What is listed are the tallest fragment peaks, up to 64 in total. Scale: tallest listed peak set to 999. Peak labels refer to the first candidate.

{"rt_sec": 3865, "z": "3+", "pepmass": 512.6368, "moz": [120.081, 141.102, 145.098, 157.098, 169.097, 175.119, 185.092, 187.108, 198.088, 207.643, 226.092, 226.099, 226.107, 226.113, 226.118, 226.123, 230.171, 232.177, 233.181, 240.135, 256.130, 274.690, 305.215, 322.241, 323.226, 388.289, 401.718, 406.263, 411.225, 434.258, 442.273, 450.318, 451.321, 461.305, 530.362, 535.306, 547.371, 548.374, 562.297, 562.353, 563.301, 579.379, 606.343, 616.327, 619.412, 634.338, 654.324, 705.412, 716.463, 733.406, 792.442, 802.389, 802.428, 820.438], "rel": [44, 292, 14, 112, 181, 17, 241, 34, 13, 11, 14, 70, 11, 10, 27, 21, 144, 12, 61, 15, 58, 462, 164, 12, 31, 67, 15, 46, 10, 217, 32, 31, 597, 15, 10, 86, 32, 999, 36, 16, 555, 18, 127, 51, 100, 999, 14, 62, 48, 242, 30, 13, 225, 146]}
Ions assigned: 451.321 (y_1 +K(tmtpro)); 548.374 (y_2 +P); 274.690 (y_2^2); 619.412 (y_3 +A); 716.463 (y_4 +P); 434.258 (b_1 +(tmtpro)-E); 563.301 (b_2 +E); 634.338 (b_3 +A); 733.406 (b_4 +V); 820.438 (b_5 +S); 530.362 (y_2-18); 616.327 (b_3-18); 802.428 (b_5-18); 406.263 (a_1); 535.306 (a_2); 606.343 (a_3); 705.412 (a_4); 792.442 (a_5); 141.102 (int. PA-28); 157.098 (int. SP-28); 169.097 (int. PA); 185.092 (int. SP); 187.108 (int. VS); 256.130 (int. SPA); 305.215 (whole tag)
Possible identities:
  (tmtpro)-EEAVSPAPK(tmtpro) (0.99)
Mods: a TMTpro tag on the N-terminus and a TMTpro tag on K9
Chemical formula: C56[13C]14H116N12[15N]4O21
Monoisotopic mass: 1534.8852 Da
Explained intensity: 88%
Cleavages seen: 8 of 8
From protein: Coiled-coil domain containing 9 (Ccdc9, M0RA86)
Location: 358-366
Residues whose order the peaks leave open: none

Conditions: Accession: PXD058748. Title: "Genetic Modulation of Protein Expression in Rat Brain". The sample derives from Rattus norvegicus. Conditions of this sample: material: whole brain. Cleaved with trypsin. Mass spectrometer: Orbitrap Fusion. Fragmentation method: HCD.